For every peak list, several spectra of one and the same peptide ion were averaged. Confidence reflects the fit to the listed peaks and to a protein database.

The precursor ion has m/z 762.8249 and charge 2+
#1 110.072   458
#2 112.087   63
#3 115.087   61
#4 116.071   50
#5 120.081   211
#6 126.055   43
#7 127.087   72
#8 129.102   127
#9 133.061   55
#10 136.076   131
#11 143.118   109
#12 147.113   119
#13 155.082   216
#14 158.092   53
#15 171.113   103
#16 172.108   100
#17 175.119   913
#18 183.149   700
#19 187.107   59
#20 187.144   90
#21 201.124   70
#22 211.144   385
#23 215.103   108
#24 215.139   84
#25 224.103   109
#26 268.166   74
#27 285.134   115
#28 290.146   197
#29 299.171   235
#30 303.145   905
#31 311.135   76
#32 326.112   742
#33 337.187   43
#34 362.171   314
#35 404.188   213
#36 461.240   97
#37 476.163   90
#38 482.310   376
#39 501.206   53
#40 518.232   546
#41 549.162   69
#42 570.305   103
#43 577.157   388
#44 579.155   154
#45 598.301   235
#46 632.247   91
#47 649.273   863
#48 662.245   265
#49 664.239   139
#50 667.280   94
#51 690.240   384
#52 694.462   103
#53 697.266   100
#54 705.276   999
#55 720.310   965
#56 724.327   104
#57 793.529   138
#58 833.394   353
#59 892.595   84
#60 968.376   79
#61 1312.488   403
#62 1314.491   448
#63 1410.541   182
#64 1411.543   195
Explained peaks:
- y1, 175.119
- y2, 290.146
- y3, 404.188
- y4, 518.232
- y5, 649.273
- y6, 720.310
- y7, 833.394
- b2, 211.144
- b3, 268.166
- y1-NH3, 158.092
- y4-NH3, 501.206
- y5-NH3, 632.247
- a2, 183.149
- int PGCSM, 476.163
- immonium R-NH3, 112.087
Peptide call: LPGCSMCLAMNNDR
Match probability: 99%
PTMs: none
Formula: C59H101N19O20S4
Theoretical neutral mass: 1523.6353 Da
Share of listed intensity explained: 36%
Bonds covered: 9 of 13
From protein: 3-isopropylmalate dehydratase large subunit (leuC, P0A6A6)
Location: 404-417
Order taken from the database: L1-P2, C4-C7

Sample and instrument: This one is from Escherichia coli. Method used for fragmentation: HCD.